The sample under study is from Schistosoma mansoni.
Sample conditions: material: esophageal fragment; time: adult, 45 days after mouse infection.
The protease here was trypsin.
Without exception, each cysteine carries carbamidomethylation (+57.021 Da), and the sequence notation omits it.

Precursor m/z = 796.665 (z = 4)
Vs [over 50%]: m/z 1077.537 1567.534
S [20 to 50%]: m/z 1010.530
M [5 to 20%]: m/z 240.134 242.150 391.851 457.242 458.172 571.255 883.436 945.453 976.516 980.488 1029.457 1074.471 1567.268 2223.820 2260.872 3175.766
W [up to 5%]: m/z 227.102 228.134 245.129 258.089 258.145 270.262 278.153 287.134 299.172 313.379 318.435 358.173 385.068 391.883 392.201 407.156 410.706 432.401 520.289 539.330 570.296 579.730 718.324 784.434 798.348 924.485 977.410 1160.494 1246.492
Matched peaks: b3+ 287.134 | int. QAV 299.172 | b4+ 358.173 | int. PFF 392.201 | int. YQD 407.156 | b5+ 457.242 | y4+ 520.289 | b10++ 570.296 | int. PFFYQD 798.348 | y7+ 883.436 | b9+ 976.516 | y8+ 980.488 | y9+ 1077.537
Plausible peptides:
1. ASQAVKPFFYQDILQLEKPPYAETPFR, probability 90%
Molecular formula: C151H223N35O41; Theoretical neutral mass: 3182.6441 Da; Explained intensity: 37%; Bonds covered: 9 of 26; Source protein: fumarate hydratase (G4VB23); Residues: 25-51; Taxon: Schistosoma mansoni; Measured neutral mass: 3182.631 Da; Peptide ends: one end was not made by the enzyme